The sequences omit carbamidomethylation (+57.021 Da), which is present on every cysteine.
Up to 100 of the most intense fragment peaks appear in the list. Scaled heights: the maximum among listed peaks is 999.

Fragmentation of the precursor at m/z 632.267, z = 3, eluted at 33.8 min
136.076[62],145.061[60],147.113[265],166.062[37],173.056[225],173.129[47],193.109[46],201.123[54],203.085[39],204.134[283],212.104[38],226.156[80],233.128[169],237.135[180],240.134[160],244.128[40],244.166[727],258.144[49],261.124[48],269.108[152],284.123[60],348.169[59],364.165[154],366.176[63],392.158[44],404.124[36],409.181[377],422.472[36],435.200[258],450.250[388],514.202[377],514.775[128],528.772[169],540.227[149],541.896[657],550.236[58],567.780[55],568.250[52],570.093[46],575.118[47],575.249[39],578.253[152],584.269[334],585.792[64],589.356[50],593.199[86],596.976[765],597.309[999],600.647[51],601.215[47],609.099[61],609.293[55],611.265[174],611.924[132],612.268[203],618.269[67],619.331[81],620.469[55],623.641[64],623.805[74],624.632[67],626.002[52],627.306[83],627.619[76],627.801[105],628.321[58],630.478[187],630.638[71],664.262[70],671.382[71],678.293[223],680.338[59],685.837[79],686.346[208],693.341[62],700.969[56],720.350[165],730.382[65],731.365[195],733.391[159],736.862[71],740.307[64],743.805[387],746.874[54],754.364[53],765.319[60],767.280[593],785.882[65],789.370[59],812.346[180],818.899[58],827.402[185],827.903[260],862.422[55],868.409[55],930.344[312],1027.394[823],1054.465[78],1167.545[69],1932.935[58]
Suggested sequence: (+43.01)-EVHMAEKPYGCDACGK (high)
Modified residues: carbamylation on the N-terminus; Cleavages seen: 14 of 15; Organism: Homo sapiens
Assignments: 136.076 (imm. Y); 145.061 (a1); 147.113 (y1); 173.056 (b1); 204.134 (y2); 244.128 (a2); 364.165 (y3); 404.124 (internal GCDA); 409.181 (b3); 435.200 (y4); 514.202 (y9++); 540.227 (b4); 541.896 (y14+++); 550.236 (y5); 578.253 (y10++); 584.269 (b10-H2O++); 593.199 (internal PYGCD); 611.265 (b5); 678.293 (y12++); 740.307 (b6); 743.805 (y13++); 767.280 (y7); 812.346 (y14++); 868.409 (b7); 930.344 (y8); 1027.394 (y9); 1167.545 (b10-H2O)

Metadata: Species of origin: Homo sapiens. Recorded for this sample: strain: U2OS; treatment: hydroxyurea; time: 24 h; extract: His10-SUMO-2 conjugate purification (denaturing). Cleaved with trypsin. Fragment ions were generated by HCD.